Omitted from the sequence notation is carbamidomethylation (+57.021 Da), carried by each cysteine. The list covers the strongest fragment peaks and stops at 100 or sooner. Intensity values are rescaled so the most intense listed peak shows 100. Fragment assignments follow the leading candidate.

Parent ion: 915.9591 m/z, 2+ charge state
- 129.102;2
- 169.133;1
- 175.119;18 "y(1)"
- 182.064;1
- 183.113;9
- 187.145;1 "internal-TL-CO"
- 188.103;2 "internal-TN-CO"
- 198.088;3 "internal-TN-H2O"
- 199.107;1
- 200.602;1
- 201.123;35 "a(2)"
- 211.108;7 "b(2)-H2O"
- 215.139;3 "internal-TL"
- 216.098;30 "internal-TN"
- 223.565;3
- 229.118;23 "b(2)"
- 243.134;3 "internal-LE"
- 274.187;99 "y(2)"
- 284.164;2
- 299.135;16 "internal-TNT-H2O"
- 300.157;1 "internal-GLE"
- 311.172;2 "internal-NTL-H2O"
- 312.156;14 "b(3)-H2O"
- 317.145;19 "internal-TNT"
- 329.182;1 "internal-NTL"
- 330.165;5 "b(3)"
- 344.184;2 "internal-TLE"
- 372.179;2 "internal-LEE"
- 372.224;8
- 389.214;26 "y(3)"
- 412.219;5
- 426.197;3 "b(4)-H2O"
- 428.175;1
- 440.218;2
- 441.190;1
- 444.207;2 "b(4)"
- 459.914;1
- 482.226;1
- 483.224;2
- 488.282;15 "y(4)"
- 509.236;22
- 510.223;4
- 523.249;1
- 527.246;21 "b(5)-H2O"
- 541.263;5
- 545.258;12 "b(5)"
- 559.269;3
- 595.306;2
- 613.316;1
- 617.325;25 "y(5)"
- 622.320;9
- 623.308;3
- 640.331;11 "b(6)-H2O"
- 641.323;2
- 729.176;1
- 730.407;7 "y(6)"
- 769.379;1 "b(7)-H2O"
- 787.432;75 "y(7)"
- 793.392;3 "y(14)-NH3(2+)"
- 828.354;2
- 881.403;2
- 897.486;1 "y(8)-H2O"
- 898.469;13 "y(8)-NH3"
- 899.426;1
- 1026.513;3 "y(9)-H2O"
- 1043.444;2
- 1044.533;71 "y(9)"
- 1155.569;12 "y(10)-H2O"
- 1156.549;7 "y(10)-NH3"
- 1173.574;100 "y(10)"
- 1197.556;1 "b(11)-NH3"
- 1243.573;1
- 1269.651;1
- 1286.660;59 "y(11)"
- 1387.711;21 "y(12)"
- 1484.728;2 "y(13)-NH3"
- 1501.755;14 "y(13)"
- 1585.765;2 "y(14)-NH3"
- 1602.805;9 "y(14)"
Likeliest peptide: EVTNTLEEQGLEVDVR (prob. 99%)
PTMs: none
Cleavages seen: 13 of 15
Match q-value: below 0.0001
Measured neutral mass: 1829.904 Da
Residues the ladder does not order: E1-V2, E8-Q9

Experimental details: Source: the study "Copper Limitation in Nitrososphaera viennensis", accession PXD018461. The sample comes from Nitrososphaera viennensis EN76. Sample details: strain: EN76; material: cells; treatment: copper limitation (TETA chelator); time: 13 days; extract: TRIzol protein extract. Enzyme used for proteolysis: trypsin. The instrument used was Q Exactive Plus. The software merged each recognised isotope cluster into one peak at charge 1.